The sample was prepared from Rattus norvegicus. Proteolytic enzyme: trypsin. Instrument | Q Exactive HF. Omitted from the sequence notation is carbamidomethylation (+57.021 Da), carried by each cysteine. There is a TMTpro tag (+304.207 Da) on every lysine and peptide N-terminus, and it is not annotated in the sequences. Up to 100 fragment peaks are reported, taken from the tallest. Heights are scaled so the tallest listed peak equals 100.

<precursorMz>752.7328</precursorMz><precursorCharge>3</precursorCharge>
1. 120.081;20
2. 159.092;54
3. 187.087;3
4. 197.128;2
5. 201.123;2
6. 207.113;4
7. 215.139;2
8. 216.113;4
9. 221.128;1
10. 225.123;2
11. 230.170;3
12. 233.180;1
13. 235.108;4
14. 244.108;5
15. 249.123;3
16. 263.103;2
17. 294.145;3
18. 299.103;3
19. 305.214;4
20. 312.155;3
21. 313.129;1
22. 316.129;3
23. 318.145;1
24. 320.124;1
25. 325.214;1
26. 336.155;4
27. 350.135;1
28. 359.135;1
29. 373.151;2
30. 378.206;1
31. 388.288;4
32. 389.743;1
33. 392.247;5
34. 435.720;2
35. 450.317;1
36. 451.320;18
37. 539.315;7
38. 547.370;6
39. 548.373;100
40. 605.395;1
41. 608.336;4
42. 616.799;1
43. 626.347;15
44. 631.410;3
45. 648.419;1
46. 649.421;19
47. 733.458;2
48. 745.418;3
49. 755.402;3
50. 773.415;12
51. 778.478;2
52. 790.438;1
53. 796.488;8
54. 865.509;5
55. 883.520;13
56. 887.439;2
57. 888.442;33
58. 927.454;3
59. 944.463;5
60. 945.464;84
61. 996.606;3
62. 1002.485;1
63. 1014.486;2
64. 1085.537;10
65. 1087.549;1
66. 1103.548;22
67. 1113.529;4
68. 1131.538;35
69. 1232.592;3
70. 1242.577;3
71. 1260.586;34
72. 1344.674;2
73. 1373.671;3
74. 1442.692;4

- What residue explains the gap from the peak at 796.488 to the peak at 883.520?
  The distance between the peaks is 87.032, which fits the residue mass of serine (S), 87.032.

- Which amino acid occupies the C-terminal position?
  Lysine, symbol K.

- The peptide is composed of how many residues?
  A total of 14 residues.

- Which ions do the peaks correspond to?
  120.081 -> imm(F), 159.092 -> imm(W), 201.123 -> int. IS, 207.113 -> int. FS-CO, 216.113 -> int. GW-CO, 221.128 -> int. FT-CO, 235.108 -> int. FS, 244.108 -> int. GW, 249.123 -> int. FT, 263.103 -> int. FD, 305.214 -> cleaved tag, 316.129 -> int. WE, 318.145 -> int. SFT-H2O, 320.124 -> int. FDG, 325.214 -> y3++, 336.155 -> int. SFT, 350.135 -> int. SFD, 359.135 -> int. DGW, 373.151 -> int. GWE, 389.743 -> y4-H2O++, 392.247 -> b1, 451.320 -> y1, 539.315 -> b2, 548.373 -> y2, 608.336 -> b3-H2O, 626.347 -> b3, 631.410 -> y3-H2O, 649.421 -> y3, 745.418 -> a4, 755.402 -> b4-H2O, 773.415 -> b4, 778.478 -> y4-H2O, 796.488 -> y4, 865.509 -> y5-H2O, 883.520 -> y5, 888.442 -> b5, 927.454 -> b6-H2O, 945.464 -> b6, 996.606 -> y6, 1103.548 -> a7, 1113.529 -> b7-H2O, 1131.538 -> b7, 1232.592 -> a8, 1242.577 -> b8-H2O, 1260.586 -> b8, 1373.671 -> b9, 1442.692 -> b10-H2O

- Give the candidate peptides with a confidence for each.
  SFSFDGWEISFTPK
Certainty: 99%

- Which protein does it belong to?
  Tenascin-R (Tnr, Q05546), residues 438 to 451.

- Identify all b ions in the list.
  b1, b2, b3, b4, b5, b6, b7, b8 and b9.

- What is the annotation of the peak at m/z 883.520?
  The ion y5 gives the peak at m/z 883.520; it corresponds to the last 5 residues (SFTPK), charge 1+.